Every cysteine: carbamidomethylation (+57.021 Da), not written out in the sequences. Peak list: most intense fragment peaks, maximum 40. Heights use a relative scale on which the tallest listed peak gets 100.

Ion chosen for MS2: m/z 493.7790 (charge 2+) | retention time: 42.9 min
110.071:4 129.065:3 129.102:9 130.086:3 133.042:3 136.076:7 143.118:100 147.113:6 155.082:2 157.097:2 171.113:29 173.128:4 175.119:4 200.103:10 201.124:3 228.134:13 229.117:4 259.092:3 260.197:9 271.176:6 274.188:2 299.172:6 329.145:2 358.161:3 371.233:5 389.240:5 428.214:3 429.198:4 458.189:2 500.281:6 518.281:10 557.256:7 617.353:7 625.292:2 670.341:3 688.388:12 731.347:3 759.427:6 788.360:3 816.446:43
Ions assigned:
- 143.118: a2
- 816.446: y8
- 171.113: b2
- 228.134: b3
- 688.388: y6
- 518.281: y4
- 200.103: GAA internal
- 260.197: y2
- 129.102: y1-H2O
- 617.353: y5
- 147.113: y1
- 759.427: y7
- 299.172: b4
- 271.176: a4
- 389.240: y3
- 371.233: y3-H2O
- 229.117: VE internal
- 429.198: AVEE internal
- 358.161: VEE internal
- 259.092: EE internal
- 129.065: GA internal
- 130.086: y1-NH3
- 201.124: VE-CO internal
- 157.097: VG internal
Likeliest peptide: AVGAAVEELK [near certain]
PTMs: none
Monoisotopic mass: 985.5444 Da
Error: -1.0 ppm
Intensity explained: 84%
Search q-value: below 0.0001
Species: Cupriavidus metallidurans
Residues the ladder does not order: A1-V2

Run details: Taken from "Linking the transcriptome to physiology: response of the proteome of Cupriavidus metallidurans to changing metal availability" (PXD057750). The sample was prepared from Cupriavidus metallidurans CH34. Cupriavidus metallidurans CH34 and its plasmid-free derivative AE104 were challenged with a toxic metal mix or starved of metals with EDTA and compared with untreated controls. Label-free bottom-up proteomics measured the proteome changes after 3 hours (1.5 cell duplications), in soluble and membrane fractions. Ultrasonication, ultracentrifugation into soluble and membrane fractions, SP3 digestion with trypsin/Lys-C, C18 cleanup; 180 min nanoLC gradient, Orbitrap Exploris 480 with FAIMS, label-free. Conditions of this sample: medium: Tris-buffered mineral salt medium with sodium gluconate. Proteolysis was carried out with trypsin. Spectra were recorded on Orbitrap Exploris 480 using HCD fragmentation.